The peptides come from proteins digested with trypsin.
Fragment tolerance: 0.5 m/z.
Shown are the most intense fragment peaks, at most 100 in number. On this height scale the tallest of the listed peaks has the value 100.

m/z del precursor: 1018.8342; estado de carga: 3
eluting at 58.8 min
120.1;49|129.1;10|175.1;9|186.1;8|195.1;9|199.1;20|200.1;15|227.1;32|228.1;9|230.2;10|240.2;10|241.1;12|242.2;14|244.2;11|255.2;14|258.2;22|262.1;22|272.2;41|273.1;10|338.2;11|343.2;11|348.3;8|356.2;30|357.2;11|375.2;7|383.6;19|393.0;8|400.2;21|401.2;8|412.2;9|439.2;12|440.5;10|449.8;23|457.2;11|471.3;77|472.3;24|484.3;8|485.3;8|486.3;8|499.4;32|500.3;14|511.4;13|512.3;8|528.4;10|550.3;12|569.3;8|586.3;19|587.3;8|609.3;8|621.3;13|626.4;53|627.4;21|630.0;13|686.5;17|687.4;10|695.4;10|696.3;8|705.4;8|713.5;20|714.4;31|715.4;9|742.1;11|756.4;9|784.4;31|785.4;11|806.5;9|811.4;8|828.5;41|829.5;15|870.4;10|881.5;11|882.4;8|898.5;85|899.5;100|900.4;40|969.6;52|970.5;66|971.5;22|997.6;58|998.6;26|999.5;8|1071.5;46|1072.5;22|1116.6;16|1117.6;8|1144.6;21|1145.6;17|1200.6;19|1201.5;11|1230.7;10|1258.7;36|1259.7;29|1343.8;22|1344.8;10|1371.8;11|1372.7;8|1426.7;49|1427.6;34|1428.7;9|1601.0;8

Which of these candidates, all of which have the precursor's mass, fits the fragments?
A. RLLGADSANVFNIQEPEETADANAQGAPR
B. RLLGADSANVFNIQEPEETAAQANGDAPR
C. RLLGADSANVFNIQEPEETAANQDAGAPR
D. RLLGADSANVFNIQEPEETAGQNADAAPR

C. Matches among the b and y ions: 28 for A, 28 for B, 31 for C and 27 for D.

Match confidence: 0.99
Labelled peaks: y1 175.1, y2 272.2, y3 343.2, y4 400.2, y5 471.3, y6 586.3, y7 714.4, y8 828.5, y9 899.5, y10 970.5, y11 1071.5, y12 1200.6, y14 1426.7, b4 440.5, b5 511.4, b6 626.4, b7 713.5, b8 784.4, b8^2 393.0, b9 898.5, b9^2 449.8, b10 997.6, b10^2 499.4, b11 1144.6, b12 1258.7, b12^2 630.0, b13 1371.8, b13^2 686.5, y2-17 255.2, y6-17 569.3, y8-17 811.4, b6-17 609.3, b7-18 695.4, a1 129.1, a2 242.2, a10 969.6, a11 1116.6, a12 1230.7, a13 1343.8, a15 1601.0, b9-17 or y9-18 881.5, immonium F 120.1, y4 isotope 401.2, y5 isotope 472.3, y6 isotope 587.3, b6 isotope 627.4, y7 isotope 715.4, b8 isotope 785.4, y8 isotope 829.5, y9 isotope 900.4, y10 isotope 971.5, b10 isotope 998.6, y11 isotope 1072.5, b11 isotope 1145.6, y12 isotope 1201.5, b12 isotope 1259.7, b13 isotope 1372.7, y14 isotope 1427.6